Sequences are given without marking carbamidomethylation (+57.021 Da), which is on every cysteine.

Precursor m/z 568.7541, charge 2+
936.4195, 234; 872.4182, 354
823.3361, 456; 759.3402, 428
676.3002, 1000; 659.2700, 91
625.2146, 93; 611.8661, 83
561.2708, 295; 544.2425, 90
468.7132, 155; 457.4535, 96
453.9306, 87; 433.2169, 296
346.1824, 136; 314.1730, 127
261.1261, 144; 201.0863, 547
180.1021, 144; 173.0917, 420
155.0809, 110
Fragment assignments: y3 346.1824, y4 433.2169, y5 561.2708, y6 676.3002, y7 823.3361, y8 936.4195, y8²⁺ 468.7132, b2 201.0863, b3 314.1730, y5-NH3 544.2425, y6-NH3 659.2700, y7-CH4SO 759.3402, y8-CH4SO 872.4182, a2 173.0917, internal LM(ox) 261.1261
Match: AELM(ox)DQSGNR
Certainty: very high
Theoretical neutral mass: 1135.4928 Da; Precursor error: +0.8 ppm; Explained intensity: 89%; Protein's organism: Saccharomyces cerevisiae; Measured neutral mass: 1135.494 Da

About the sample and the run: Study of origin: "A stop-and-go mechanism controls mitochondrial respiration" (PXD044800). Species of origin: Saccharomyces cerevisiae. Recorded for this sample: material: mitochondria. For digestion, trypsin was used. The spectra were recorded on Orbitrap Exploris 480.